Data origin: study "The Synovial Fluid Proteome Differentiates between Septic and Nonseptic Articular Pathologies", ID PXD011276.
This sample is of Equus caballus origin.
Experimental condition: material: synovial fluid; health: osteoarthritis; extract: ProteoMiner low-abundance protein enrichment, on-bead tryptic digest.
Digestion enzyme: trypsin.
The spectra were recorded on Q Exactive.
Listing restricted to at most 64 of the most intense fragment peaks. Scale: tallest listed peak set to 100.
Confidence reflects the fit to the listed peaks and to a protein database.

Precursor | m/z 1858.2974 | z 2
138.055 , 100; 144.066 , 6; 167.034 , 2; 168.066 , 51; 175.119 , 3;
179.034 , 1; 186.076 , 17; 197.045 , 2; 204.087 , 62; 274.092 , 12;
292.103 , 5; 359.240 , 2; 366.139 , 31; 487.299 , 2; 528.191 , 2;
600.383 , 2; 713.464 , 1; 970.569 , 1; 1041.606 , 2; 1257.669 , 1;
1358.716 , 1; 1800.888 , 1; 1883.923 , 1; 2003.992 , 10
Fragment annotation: no ion series assigned
Interpretation: unknown
Measured neutral mass: 3714.580 Da